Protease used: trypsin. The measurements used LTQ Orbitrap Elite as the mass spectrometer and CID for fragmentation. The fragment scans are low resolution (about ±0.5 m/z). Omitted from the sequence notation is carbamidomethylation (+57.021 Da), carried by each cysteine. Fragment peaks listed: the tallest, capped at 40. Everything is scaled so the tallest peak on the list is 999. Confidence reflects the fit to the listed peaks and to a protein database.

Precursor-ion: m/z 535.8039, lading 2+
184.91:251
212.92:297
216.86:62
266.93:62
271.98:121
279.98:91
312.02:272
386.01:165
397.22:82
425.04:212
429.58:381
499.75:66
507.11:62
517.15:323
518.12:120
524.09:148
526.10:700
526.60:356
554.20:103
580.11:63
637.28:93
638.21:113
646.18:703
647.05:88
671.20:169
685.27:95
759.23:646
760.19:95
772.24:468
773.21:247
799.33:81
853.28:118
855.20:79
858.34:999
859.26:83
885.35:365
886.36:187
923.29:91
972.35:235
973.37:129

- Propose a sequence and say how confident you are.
    LVVIEMNPR (very high, 99%)

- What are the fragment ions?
  184.91 a2; 212.92 b2; 271.98 y2; 312.02 b3; 386.01 y3; 425.04 b4; 429.58 y7^2; 517.15 y4; 518.12 y4 M+1; 526.60 prec-H2O^2; 554.20 b5; 646.18 y5; 647.05 y5 M+1; 685.27 b6; 759.23 y6; 760.19 y6 M+1; 799.33 b7; 858.34 y7; 859.26 y7 M+1

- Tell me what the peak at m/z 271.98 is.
  The peak at m/z 271.98 is assigned to y2, which represents the last 2 residues (PR), charge 1+.